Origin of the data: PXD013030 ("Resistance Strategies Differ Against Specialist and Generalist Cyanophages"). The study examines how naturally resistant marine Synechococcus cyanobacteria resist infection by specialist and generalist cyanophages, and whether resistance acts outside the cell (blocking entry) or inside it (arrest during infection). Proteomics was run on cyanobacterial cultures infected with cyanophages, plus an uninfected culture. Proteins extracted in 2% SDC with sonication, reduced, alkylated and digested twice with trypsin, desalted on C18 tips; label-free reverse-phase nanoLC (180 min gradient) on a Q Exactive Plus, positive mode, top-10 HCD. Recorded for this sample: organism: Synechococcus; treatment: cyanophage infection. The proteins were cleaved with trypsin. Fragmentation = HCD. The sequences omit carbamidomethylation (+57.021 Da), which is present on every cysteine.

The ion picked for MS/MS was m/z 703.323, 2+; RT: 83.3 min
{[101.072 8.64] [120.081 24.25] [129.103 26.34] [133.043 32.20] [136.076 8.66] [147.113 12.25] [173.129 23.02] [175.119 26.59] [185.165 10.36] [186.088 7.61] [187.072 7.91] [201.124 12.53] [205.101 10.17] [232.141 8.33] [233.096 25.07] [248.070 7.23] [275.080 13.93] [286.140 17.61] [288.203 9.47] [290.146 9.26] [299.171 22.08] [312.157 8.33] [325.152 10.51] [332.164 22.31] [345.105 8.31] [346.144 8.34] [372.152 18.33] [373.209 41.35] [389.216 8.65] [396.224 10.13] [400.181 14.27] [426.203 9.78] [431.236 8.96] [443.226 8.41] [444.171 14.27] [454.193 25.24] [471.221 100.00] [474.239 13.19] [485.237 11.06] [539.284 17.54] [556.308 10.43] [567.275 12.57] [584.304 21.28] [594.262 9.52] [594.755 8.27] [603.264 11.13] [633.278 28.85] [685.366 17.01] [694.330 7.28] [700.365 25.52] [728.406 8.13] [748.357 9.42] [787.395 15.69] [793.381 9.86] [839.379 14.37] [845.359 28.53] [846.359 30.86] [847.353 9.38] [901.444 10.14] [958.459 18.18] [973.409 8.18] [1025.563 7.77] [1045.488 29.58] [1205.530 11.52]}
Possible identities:
- SLCSGNSPDVVDR 99%
Modifications: only the fixed ones
Formula: C55H92N18O23S
Share of listed intensity explained: 34%
Backbone bonds with an ion: 9 of 12
Measured neutral mass: 1404.631 Da
Cleavage: one end was not made by the enzyme
Identified fragments: [(471.221, "y9-NH3++"), (133.043, "C(cam) immonium"), (1045.488, "y10"), (175.119, "y1"), (700.365, "y6"), (173.129, "a2"), (958.459, "y9"), (787.395, "y7"), (201.124, "b2"), (1205.530, "y11"), (603.264, "y11++"), (901.444, "y8"), (594.262, "y11-H2O++"), (290.146, "y2"), (389.216, "y3"), (312.157, "internal PDV"), (594.755, "y11-NH3++")]